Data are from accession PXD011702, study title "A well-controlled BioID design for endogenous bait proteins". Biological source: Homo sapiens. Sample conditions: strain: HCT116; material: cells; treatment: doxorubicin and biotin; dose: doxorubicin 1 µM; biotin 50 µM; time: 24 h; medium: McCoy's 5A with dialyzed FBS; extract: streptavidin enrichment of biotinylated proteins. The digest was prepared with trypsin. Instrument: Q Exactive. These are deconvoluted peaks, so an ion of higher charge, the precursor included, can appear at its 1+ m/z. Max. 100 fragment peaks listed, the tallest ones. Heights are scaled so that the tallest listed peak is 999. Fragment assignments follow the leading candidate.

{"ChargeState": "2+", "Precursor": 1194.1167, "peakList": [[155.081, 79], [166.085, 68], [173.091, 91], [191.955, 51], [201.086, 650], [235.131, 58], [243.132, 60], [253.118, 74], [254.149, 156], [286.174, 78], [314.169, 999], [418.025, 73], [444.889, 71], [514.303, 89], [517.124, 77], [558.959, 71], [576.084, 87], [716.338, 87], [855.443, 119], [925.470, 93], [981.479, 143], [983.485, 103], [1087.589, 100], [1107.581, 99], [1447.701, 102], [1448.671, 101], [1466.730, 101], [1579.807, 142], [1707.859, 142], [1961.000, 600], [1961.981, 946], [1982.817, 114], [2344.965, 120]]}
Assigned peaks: 166.085 -> y1 +F | 253.118 -> y2 +S | 1447.701 -> y12 | 1707.859 -> y14 +LF | 1961.000 -> y17 +PGV | 201.086 -> b2 +AE | 314.169 -> b3 +I | 173.091 -> a2 | 286.174 -> a3 | 155.081 -> int. PG | 243.132 -> int. EI | 254.149 -> int. PGV | 514.303 -> int. PGVLF
Possible identities:
1. AEIIPGVLFIDEVHMLDIESF [80%]
Precursor neutral mass: 2386.219 Da